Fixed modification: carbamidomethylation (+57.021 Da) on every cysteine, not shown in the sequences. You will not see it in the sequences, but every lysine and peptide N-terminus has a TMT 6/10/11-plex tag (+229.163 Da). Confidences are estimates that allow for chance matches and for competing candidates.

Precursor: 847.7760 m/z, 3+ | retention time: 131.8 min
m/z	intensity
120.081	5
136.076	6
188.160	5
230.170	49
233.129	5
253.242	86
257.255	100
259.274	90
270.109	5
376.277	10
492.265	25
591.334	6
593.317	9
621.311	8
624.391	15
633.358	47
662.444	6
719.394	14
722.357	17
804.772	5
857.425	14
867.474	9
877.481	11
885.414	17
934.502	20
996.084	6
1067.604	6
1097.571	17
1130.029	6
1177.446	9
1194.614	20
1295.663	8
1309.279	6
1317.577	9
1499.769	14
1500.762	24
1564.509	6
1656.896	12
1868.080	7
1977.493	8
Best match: FDETYPYGDKQDTFK [confident]
Modified residues: only the fixed ones; Formula: C109[13C]12H176N21[15N]3O35; Theoretical neutral mass: 2540.3044 Da; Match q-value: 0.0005; From protein: Endoplasmic reticulum resident protein 29 (MGAL_10B002933, A0A8B6FHR2); Residues: 51-65; Precursor neutral mass: 2540.306 Da; Order not fixed by the main ion series: F1-D2, P6-D9, Q11-D12, T13-F14
Identified fragments: [(230.170, "tag ion"), (492.265, "b2"), (885.414, "b5"), (722.357, "b4"), (624.391, "y3"), (857.425, "a5"), (1656.896, "y10"), (376.277, "y1"), (1317.577, "b9"), (593.317, "a3"), (867.474, "y5"), (621.311, "b3"), (136.076, "imm(Y)"), (120.081, "imm(F)")]

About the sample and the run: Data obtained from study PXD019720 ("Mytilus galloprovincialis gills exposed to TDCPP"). The sample was taken from Mytilus galloprovincialis. Sample conditions: run type: fraction series; material: gills; mixed conditions: control, solvent control (acetone) and TDCPP 10 µg/L at 7 and 28 days; extract: high pH reversed-phase peptide fraction; fraction: fraction 4. The proteins had been digested by trypsin. Acquisition was done on LTQ Orbitrap Elite.